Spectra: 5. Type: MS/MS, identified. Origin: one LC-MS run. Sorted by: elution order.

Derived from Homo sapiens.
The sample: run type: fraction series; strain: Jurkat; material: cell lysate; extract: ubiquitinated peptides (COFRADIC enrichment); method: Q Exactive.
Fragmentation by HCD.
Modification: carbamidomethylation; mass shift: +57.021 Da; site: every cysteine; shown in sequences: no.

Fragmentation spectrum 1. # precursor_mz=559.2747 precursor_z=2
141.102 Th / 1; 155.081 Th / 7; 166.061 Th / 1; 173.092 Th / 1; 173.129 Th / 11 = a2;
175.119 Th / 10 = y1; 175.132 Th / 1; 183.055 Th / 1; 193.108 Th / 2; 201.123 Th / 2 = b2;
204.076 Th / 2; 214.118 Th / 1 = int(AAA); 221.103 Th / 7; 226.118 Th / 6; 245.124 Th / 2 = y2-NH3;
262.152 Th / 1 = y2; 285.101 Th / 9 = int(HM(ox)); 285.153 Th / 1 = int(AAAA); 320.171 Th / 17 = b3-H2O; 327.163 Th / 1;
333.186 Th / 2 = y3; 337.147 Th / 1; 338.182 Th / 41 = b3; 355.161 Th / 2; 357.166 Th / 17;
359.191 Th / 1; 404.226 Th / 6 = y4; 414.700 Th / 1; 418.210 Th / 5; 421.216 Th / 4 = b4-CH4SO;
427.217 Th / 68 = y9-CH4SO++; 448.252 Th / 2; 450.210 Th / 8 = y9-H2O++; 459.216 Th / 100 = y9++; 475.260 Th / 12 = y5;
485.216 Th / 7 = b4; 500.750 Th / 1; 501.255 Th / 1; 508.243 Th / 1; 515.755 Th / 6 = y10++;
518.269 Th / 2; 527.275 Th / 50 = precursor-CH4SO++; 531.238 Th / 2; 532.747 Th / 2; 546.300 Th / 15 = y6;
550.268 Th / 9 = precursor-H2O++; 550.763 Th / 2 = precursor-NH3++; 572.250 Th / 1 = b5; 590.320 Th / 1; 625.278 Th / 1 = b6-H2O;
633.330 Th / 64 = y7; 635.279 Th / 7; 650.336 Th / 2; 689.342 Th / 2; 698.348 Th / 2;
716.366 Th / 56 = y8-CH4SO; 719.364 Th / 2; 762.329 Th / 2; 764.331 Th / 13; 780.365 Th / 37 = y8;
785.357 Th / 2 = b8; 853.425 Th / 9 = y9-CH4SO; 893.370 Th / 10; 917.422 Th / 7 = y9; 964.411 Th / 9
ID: SLHM(ox)SAAAASR (0.99)
Formula: C44H76N16O16S

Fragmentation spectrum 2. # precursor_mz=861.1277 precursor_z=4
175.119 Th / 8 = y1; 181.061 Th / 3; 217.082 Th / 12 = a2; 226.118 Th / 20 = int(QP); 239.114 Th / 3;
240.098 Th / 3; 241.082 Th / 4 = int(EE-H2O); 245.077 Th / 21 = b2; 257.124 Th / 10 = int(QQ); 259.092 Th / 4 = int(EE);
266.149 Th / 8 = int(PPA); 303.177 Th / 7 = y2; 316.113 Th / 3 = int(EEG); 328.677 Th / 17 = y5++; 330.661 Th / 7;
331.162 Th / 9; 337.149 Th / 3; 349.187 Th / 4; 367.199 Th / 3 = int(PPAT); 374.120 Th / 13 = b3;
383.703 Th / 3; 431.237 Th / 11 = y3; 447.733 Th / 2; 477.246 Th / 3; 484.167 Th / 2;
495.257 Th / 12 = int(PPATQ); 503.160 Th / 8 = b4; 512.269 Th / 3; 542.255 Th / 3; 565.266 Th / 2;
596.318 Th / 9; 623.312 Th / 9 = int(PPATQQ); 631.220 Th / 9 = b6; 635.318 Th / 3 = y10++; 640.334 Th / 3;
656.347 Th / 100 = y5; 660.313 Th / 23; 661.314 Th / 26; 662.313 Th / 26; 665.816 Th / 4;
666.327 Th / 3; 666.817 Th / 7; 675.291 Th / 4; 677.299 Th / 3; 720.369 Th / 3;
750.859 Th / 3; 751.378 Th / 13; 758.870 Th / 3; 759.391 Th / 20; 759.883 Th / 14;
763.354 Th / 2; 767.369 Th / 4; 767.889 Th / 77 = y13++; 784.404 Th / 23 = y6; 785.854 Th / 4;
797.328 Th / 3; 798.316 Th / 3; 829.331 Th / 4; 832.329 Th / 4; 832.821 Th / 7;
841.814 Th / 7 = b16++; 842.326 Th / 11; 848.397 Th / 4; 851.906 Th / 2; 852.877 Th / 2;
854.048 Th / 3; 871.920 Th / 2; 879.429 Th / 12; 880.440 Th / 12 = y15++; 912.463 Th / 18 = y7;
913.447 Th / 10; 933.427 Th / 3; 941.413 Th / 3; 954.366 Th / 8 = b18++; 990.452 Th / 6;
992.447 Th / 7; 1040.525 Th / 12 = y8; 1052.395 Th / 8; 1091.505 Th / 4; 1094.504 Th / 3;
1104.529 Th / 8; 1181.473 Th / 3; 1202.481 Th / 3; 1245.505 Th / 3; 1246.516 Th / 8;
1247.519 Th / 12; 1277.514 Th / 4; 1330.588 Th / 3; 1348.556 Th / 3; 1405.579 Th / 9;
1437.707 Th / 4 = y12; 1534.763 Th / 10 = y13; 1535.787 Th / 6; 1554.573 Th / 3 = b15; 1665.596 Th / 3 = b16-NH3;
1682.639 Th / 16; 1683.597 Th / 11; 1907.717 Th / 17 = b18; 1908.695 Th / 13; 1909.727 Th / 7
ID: DEEEGAGDENGHGEQQPQPPATQQQQPQQQR (0.99)
Formula: C137H209N47O58 | From protein: Heterogeneous nuclear ribonucleoprotein U (HNRNPU, Q00839)

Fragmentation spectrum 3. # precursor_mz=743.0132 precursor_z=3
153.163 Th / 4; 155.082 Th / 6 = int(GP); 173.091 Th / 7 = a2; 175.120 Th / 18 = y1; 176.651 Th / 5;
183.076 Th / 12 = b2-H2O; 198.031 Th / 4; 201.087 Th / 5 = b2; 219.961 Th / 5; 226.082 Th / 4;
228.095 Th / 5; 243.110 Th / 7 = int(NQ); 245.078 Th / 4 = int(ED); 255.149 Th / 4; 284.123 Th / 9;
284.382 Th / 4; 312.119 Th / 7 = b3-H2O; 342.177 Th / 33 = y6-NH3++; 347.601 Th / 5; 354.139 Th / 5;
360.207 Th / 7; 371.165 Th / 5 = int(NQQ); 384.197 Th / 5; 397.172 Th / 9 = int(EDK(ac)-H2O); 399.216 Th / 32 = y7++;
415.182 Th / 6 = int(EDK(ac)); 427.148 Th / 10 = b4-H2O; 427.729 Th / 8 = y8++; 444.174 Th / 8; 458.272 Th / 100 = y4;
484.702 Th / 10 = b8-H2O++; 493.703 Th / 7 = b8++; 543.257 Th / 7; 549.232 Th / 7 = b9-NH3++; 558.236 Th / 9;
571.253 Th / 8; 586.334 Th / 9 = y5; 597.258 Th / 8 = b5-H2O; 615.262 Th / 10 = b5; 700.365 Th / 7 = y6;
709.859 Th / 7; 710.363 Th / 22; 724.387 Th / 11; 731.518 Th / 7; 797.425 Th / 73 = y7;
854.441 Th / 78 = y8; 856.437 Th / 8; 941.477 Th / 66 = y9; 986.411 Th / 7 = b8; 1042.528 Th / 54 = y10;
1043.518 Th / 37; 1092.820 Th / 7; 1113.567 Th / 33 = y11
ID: EAEDK(ac)ENQQATSGPNQPSVR (0.98)
Formula: C89H143N29O38 | From protein: Y-box-binding protein 3 (YBX3, P16989)

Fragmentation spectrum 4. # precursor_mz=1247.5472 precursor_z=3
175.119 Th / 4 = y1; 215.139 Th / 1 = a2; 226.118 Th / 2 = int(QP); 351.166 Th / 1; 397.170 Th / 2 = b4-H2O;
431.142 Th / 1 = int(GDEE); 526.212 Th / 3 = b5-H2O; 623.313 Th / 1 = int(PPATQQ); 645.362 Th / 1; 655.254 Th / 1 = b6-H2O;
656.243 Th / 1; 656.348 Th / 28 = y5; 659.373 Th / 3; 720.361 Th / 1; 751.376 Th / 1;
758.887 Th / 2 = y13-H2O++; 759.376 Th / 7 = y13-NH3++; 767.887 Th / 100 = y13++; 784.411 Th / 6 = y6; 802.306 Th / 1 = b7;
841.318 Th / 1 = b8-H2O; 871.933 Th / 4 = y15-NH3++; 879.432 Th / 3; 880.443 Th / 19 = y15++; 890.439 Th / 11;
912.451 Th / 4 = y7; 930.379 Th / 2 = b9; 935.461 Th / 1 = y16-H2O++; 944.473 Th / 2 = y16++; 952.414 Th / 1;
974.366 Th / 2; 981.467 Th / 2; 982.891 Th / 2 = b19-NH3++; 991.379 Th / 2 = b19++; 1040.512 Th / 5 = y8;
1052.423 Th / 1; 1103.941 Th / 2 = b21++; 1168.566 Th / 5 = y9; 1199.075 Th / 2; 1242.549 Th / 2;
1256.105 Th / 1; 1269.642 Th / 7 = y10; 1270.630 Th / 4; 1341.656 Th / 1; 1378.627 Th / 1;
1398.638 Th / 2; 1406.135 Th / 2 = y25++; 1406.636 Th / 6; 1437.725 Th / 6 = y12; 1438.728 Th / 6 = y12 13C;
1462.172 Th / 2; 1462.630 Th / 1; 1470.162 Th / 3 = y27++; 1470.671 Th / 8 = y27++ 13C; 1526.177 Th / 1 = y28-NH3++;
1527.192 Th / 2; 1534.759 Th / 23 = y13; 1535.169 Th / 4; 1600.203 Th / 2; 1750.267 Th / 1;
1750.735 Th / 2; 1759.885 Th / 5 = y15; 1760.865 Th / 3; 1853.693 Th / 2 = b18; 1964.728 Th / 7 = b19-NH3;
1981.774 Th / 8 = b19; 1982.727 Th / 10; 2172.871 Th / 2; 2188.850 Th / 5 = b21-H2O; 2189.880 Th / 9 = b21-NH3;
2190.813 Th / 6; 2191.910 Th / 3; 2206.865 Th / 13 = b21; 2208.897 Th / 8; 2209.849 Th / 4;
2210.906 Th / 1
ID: ELGDEEEGAGDENGHGEQQPQPPATQQQQPQQQR (0.90)
Formula: C150H230N50O63 | From protein: Heterogeneous nuclear ribonucleoprotein U (HNRNPU, Q00839)

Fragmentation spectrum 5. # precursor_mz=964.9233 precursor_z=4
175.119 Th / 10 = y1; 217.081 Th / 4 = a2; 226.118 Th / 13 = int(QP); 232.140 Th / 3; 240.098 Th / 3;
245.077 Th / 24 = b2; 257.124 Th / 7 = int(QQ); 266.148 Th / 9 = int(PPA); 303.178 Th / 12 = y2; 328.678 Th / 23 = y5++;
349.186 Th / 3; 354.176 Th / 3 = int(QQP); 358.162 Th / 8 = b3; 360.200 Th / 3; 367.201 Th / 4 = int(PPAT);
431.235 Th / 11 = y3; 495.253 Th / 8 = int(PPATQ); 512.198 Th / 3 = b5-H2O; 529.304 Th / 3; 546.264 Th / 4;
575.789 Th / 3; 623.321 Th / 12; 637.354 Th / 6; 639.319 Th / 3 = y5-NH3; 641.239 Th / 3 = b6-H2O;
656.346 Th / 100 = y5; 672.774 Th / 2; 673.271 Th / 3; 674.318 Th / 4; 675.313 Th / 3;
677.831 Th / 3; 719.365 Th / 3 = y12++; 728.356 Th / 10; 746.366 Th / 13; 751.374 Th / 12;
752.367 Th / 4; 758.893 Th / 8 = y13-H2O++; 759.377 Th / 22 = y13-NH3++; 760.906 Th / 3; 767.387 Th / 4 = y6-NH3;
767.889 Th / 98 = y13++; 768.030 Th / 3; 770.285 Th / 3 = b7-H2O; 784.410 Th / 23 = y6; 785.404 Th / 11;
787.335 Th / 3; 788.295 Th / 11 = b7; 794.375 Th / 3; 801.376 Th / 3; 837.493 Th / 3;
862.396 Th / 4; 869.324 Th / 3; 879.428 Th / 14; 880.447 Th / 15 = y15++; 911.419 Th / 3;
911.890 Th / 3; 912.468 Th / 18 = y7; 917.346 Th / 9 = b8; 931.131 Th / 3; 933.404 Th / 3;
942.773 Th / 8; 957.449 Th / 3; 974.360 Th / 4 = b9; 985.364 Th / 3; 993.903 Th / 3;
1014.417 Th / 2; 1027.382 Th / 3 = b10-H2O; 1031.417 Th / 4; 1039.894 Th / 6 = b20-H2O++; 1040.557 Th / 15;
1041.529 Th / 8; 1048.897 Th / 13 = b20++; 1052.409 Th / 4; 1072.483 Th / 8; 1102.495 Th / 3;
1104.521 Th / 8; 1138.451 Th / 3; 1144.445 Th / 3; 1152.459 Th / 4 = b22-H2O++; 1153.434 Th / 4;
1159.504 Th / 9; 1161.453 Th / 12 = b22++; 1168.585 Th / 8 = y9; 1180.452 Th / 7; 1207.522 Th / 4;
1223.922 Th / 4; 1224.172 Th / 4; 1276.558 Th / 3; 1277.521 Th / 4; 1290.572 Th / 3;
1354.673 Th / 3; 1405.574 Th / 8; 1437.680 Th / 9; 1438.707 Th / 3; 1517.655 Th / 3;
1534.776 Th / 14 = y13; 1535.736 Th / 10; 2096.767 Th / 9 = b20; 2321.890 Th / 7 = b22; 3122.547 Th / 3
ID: DELGDEEEGAGDENGHGEQQPQPPATQQQQPQQQR with an M+1 precursor (0.90)
Formula: C154H235N51O66 | From protein: Heterogeneous nuclear ribonucleoprotein U (HNRNPU, Q00839)